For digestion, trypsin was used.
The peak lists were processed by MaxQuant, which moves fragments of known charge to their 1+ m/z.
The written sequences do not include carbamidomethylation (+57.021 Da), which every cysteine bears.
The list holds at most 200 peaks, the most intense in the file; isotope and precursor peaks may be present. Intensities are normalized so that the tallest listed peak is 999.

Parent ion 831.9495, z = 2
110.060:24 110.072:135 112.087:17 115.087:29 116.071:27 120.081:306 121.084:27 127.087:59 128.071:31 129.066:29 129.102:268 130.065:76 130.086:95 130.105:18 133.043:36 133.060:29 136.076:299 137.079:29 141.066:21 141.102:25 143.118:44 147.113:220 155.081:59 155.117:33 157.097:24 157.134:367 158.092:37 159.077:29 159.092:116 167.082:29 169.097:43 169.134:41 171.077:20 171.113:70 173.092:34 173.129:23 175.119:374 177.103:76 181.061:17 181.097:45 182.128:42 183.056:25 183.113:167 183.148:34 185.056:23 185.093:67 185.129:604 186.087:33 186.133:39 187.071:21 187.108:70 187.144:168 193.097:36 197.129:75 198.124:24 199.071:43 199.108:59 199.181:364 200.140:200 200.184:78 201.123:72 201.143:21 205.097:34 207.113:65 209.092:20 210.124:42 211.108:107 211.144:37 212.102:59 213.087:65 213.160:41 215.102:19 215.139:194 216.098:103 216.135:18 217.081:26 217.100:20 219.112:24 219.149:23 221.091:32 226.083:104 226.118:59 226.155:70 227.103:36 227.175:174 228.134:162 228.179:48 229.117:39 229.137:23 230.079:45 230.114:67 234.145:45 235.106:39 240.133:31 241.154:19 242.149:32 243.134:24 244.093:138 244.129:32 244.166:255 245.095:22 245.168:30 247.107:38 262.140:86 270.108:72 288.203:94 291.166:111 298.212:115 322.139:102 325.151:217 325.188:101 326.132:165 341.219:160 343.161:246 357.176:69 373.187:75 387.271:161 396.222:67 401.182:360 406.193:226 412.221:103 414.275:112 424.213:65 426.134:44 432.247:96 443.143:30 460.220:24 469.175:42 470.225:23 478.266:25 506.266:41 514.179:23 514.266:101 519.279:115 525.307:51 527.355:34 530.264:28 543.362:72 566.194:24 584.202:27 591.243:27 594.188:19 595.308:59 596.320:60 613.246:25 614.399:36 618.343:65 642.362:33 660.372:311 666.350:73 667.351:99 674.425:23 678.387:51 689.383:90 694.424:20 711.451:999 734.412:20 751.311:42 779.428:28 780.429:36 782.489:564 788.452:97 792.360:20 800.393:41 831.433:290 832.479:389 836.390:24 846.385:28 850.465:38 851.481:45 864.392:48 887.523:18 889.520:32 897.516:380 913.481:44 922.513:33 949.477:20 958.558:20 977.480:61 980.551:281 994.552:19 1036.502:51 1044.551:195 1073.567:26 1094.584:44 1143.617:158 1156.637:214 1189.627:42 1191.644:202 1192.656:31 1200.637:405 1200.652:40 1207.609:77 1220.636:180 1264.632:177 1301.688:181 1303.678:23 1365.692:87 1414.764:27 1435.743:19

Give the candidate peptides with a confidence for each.
ALLTGYM[Oxidation]DAPAGVVLR 99%

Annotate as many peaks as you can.
imm R-NH3 (112.087) | imm Y (136.076) | imm Y+i (137.079) | a_2 (157.134) | y_1-NH3 (158.092) | y_1 (175.119) | b_2 (185.129) | b_2+i (186.133) | internal-PAG (226.118) | internal-AGV (228.134) | internal-AGV+i (229.137) | internal-APA (240.133) | y_2 (288.203) | b_3 (298.212) | internal-TGY (322.139) | internal-PAGV (325.188) | y_3 (387.271) | internal-YM[Oxidation]D (426.134) | internal-TGYM[Oxidation] (469.175) | y_10-NH3^2 (514.266) | y_5 (543.362) | y_11-H2O^2 (595.308) | y_6 (614.399) | y_7-NH3 (694.424) | y_7 (711.451) | y_8 (782.489) | y_9 (897.516) | y_10-CH4SO (980.551) | y_10 (1044.551) | y_11-CH4SO (1143.617) | y_12-CH4SO (1200.637) | y_11 (1207.609) | y_12 (1264.632) | y_13-CH4SO (1301.688) | y_13 (1365.692) | y_14-CH4SO (1414.764)